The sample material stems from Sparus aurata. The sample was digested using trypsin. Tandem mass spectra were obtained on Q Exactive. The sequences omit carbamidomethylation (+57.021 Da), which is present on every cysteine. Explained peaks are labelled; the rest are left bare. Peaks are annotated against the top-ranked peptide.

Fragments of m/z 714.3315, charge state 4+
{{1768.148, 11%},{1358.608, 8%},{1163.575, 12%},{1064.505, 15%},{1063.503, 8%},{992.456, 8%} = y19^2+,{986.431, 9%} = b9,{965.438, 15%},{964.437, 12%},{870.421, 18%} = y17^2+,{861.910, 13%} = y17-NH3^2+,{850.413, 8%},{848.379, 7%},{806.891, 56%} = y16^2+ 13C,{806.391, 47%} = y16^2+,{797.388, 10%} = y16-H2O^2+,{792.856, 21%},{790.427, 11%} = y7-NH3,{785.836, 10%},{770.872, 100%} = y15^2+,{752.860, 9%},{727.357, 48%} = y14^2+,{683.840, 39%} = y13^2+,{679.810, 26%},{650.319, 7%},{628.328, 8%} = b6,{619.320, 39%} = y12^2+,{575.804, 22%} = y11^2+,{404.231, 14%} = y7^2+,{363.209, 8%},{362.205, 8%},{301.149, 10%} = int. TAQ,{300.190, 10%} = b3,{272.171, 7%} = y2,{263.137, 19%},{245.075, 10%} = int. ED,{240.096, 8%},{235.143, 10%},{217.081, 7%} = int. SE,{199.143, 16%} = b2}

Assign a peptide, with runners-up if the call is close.
VVTAQENEDEQASSESGGQTPGPQRPR (90%)

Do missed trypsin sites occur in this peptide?
It has none.